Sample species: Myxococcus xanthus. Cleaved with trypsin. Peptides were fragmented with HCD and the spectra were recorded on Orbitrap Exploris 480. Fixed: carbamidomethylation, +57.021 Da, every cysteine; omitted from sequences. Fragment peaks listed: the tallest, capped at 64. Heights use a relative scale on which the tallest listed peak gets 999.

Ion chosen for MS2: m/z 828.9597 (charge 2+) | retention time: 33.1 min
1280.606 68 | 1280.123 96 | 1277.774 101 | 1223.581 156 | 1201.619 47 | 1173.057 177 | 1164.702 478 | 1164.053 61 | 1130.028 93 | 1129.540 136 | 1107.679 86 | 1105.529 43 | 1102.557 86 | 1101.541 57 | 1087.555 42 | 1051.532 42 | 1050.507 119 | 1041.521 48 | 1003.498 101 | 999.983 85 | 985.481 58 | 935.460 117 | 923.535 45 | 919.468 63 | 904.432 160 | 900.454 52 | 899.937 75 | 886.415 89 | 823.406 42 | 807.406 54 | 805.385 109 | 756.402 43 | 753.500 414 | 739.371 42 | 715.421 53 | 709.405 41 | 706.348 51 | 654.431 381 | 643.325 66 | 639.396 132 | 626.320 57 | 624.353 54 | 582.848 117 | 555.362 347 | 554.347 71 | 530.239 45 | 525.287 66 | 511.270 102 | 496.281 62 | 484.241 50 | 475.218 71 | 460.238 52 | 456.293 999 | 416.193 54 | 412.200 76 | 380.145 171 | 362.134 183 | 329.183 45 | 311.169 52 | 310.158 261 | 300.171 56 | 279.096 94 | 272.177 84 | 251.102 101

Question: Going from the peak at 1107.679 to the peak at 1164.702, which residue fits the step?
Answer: Measured gap 57.023 versus residue mass 57.021: a match to glycine (G).

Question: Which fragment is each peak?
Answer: y4 at 456.293, y5 at 555.362, y6 at 654.431, y7 at 753.500, y8 at 1107.679, y8(2+) at 554.347, y9 at 1164.702, y9(2+) at 582.848, y10 at 1277.774, y10(2+) at 639.396, b2 at 279.096, b3 at 380.145, b6 at 904.432, b7 at 1003.498, b8 at 1102.557, b9 at 1201.619, b3-H2O at 362.134, b4-H2O at 475.218, b6-H2O at 886.415, b7-H2O at 985.481, a2 at 251.102, int. GK(bio) at 412.200, int. GK(bio)V at 511.270, int. LGK(bio) at 525.287, int. LGK(bio)V at 624.353

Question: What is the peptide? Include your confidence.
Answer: DYTLGK(bio)VVVPALR
ID confidence: very likely

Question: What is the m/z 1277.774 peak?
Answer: The ion y10 gives the peak at m/z 1277.774; it corresponds to the last 10 residues (LGKVVVPALR), charge 1+.

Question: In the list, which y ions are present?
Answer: y4, y5, y6, y7, y8, y9 and y10.